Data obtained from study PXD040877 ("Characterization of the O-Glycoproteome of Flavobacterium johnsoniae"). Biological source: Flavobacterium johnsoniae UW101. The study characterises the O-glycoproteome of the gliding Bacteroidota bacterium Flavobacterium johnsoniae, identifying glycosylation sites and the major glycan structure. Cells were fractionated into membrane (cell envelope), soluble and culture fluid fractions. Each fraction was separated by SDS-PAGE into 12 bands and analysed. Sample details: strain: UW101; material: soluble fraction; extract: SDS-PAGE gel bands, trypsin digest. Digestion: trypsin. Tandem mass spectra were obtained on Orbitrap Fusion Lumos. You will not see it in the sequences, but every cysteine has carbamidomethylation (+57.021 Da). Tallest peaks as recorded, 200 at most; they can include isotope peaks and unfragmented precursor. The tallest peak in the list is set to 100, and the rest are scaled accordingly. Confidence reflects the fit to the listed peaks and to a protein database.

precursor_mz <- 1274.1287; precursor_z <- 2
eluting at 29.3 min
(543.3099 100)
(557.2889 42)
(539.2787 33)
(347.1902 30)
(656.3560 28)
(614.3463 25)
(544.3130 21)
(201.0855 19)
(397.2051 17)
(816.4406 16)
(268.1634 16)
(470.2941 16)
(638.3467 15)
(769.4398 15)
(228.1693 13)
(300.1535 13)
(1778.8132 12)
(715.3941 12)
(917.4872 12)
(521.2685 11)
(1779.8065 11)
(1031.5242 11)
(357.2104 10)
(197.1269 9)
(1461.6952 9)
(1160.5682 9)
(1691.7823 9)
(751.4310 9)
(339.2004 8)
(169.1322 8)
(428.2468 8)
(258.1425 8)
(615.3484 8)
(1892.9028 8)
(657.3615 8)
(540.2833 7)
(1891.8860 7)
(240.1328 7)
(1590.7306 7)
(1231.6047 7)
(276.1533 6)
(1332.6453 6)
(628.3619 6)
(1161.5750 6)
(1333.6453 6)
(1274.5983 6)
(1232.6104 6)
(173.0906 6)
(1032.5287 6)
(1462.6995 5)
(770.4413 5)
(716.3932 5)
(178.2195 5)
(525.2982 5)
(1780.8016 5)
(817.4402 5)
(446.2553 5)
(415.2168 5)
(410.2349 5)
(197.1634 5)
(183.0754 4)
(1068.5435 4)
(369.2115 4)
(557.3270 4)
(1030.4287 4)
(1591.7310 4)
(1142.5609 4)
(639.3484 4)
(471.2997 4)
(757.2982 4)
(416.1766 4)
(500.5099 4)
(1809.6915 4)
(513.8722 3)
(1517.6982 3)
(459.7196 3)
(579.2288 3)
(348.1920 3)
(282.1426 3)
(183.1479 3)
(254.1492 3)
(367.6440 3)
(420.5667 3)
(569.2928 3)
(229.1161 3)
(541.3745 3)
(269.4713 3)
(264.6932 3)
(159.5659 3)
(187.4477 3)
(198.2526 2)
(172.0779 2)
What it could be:
- EAVKEVISTEETAENTTTAPVAEK - 0.99
Bonds covered: 21 of 23
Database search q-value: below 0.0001
Protein match: Transcription termination factor Rho (rho, A5FAW0)
Protein's organism: Flavobacterium johnsoniae
Precursor neutral mass: 2546.243 Da
Order not fixed by the main ion series: E1-A2, E23-K24
What each peak is:
169.1322,internal PV-CO
173.0906,a2
183.0754,b2-H2O
197.1269,internal PV
201.0855,b2
228.1693,internal VK
229.1161,internal EV
258.1425,y2-H2O
268.1634,internal APV
276.1533,y2
282.1426,b3-H2O
300.1535,b3
339.2004,internal APVA
347.1902,y3
348.1920,y3 M+1
357.2104,internal VKE
369.2115,internal TAPV
397.2051,internal PVAE
410.2349,b4-H2O
416.1766,internal TAEN
428.2468,b4
446.2553,y4
470.2941,internal KEVI
471.2997,internal KEVI M+1
525.2982,y5-H2O
539.2787,b5-H2O
540.2833,b5-H2O M+1
543.3099,y5
544.3130,y5 M+1
557.2889,b5
614.3463,y6
615.3484,y6 M+1
628.3619,a6
638.3467,b6-H2O
639.3484,b6-H2O M+1
656.3560,b6
657.3615,b6 M+1
715.3941,y7
716.3932,y7 M+1
751.4310,b7-H2O
769.4398,b7
770.4413,b7 M+1
816.4406,y8
817.4402,y8 M+1
917.4872,y9
1031.5242,y10
1032.5287,y10 M+1
1068.5435,b10-H2O
1142.5609,y11-H2O
1160.5682,y11
1161.5750,y11 M+1
1231.6047,y12
1232.6104,y12 M+1
1332.6453,y13
1333.6453,y13 M+1
1461.6952,y14
1462.6995,y14 M+1
1590.7306,y15
1591.7310,y15 M+1
1691.7823,y16
1778.8132,y17
1779.8065,y17 M+1
1780.8016,y17 M+2
1891.8860,y18
1892.9028,y18 M+1